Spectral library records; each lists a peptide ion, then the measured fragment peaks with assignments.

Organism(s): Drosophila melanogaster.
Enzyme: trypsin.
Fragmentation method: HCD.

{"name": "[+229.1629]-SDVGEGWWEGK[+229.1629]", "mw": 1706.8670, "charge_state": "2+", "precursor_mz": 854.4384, "ions": {"110.072": 213, "112.087": 60, "115.087": 56, "116.071": 33, "120.081": 242, "136.076": 181, "158.093": 86, "159.092": [96, "imm W"], "173.150": 88, "175.119": 321, "176.160": 83, "183.150": 37, "185.092": 29, "186.153": 93, "188.160": 76, "199.108": 31, "201.124": 39, "211.145": 29, "212.103": 60, "212.140": 31, "227.103": 34, "229.130": 58, "230.170": [999, "whole tag"], "255.145": 153, "272.172": 80, "276.135": 30, "289.207": [93, "a1"], "292.130": 40, "293.114": 38, "315.260": 180, "317.202": [128, "b1"], "342.130": 38, "343.255": 245, "358.229": 58, "376.276": [84, "y1"], "429.162": 30, "432.230": [342, "b2"], "433.299": [221, "y2"], "450.246": 30, "456.340": 225, "457.298": 34, "480.267": 29, "482.310": 60, "503.305": [32, "a3"], "531.299": [77, "b3"], "539.332": 31, "562.341": [90, "y3"], "569.342": 472, "569.423": 116, "586.339": 33, "588.319": [58, "b4"], "609.307": 42, "670.473": 67, "682.391": 35, "684.370": 37, "689.368": [60, "a5"], "717.364": [121, "b5"], "724.337": 212, "748.421": [121, "y4"], "774.386": [157, "b6"], "780.519": 33, "783.466": 34, "798.534": 129, "826.479": 32, "845.431": [49, "parent-H2O²⁺"], "887.402": 129, "888.405": 147, "910.462": 90, "932.470": [136, "a7"], "934.500": [40, "y5"], "960.466": [122, "b7"], "983.534": 117, "984.536": 171, "986.469": 99, "987.471": 114, "991.522": [103, "y6"], "1085.539": 34, "1086.542": 53, "1098.560": 37, "1099.562": 66, "1118.549": [50, "a8"], "1139.570": 96, "1139.657": 46, "1146.545": [69, "b8"], "1177.587": [83, "y8"], "1228.605": 40, "1252.656": 93, "1275.587": [69, "b9"], "1276.658": [47, "y9"], "1365.739": 122, "1391.677": [75, "y10"], "1478.697": 102, "1532.714": 68, "1535.714": 45, "1549.724": 130, "1549.883": 29, "1550.726": 173, "1550.855": 34, "1552.737": 151, "1553.734": 181}}
Probability: 99%

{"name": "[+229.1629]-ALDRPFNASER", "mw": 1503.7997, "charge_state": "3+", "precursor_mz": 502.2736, "ions": {"110.071": 94, "112.087": [400, "imm R-NH3"], "113.071": 73, "115.087": 280, "116.071": 234, "120.081": [80, "imm F"], "134.077": 39, "140.082": 78, "147.089": 65, "154.061": 46, "157.109": [49, "y1-H2O"], "157.134": 73, "158.093": [277, "y1-NH3"], "175.119": [999, "y1"], "176.160": 43, "185.129": 43, "186.088": [46, "internal NA"], "188.160": 46, "189.087": [60, "internal SE-CO"], "212.103": 52, "217.082": [81, "internal SE"], "217.134": [202, "internal PF-CO"], "227.103": 51, "230.114": 43, "230.170": [410, "whole tag"], "237.099": 38, "245.129": [77, "internal PF"], "255.109": 164, "269.125": 66, "273.212": [127, "a1"], "287.135": [72, "y2-NH3"], "301.208": [399, "b1"], "304.162": [70, "y2"], "329.216": 87, "343.214": [182, "b4²⁺"], "356.157": 44, "359.172": [117, "internal PFN"], "368.193": 62, "374.168": [80, "y3-NH3"], "376.277": 97, "383.227": [80, "b5-NH3²⁺"], "386.297": [72, "a2"], "391.194": [106, "y3"], "400.276": 43, "410.701": [40, "y7²⁺"], "414.292": [307, "b2"], "430.209": [42, "internal PFNA"], "431.319": 62, "457.334": 39, "462.232": [200, "y4"], "465.274": [64, "b6²⁺"], "472.212": 59, "479.747": [47, "y8-H2O²⁺"], "480.239": [98, "y8-NH3²⁺"], "482.592": 69, "488.752": [317, "y8²⁺"], "499.785": 39, "508.299": 96, "522.297": [259, "b7²⁺"], "528.337": 80, "529.319": [551, "b3"], "543.818": 225, "546.346": 276, "547.276": 102, "557.815": [131, "b8²⁺"], "559.248": [154, "y5-NH3"], "576.274": [373, "y5"], "587.244": 85, "587.334": 217, "592.326": [72, "b9-H2O²⁺"], "601.331": [158, "b9²⁺"], "602.809": [49, "y10²⁺"], "618.314": 63, "638.327": 102, "640.398": 135, "643.399": 57, "651.855": 169, "665.333": 56, "665.856": [92, "b10²⁺"], "666.839": 76, "668.394": [507, "b4-NH3"], "673.846": 152, "674.343": 161, "675.351": 212, "675.849": 311, "686.341": 55, "703.457": 41, "706.317": [63, "y6-NH3"], "723.343": [326, "y6"], "802.383": [75, "y7-H2O"], "803.370": [115, "y7-NH3"], "820.396": [877, "y7"], "845.533": 106, "849.539": 54, "912.517": [50, "b6-NH3"], "959.469": [71, "y8-NH3"], "1074.500": [122, "y9-NH3"], "1145.573": 49, "1148.581": 50, "1187.581": [55, "y10-NH3"]}}
Probability: 99%

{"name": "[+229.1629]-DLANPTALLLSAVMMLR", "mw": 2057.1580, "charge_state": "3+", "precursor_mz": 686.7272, "ions": {"110.072": 394, "120.081": 431, "125.465": 85, "132.070": 81, "133.086": 168, "136.076": 226, "144.719": 82, "147.114": 106, "159.008": 69, "171.113": 181, "173.129": 105, "175.114": 85, "175.119": [391, "y1"], "181.098": 452, "188.161": 118, "227.859": 358, "230.171": [622, "whole tag"], "232.278": 78, "244.166": 78, "248.181": 188, "250.613": 96, "254.151": 127, "255.062": 97, "258.146": [156, "internal SAV"], "265.306": 88, "271.178": [87, "y2-NH3"], "289.987": 79, "296.059": 77, "302.154": [76, "internal AVM"], "312.122": 76, "376.276": 135, "389.185": [95, "internal SAVM"], "398.234": 87, "402.217": [114, "y3-NH3"], "403.717": 191, "412.230": 515, "412.725": 156, "447.751": 127, "458.285": [166, "b2"], "496.018": 88, "501.326": [93, "a3"], "509.402": 80, "521.248": 146, "529.320": [517, "b3"], "550.287": [149, "y4"], "552.213": 391, "572.198": 353, "594.867": 87, "643.363": [999, "b4"], "644.355": 371, "654.246": 349, "673.876": 81, "720.390": [166, "y6"], "728.447": 112, "807.424": [427, "y7"], "827.520": 109, "895.480": [95, "b7-NH3"], "912.500": [133, "b7"], "913.494": 221, "920.511": [344, "y8"], "1026.577": 170, "1033.597": [177, "y9"], "1580.068": 97, "1613.725": 89}}
Probability: 99%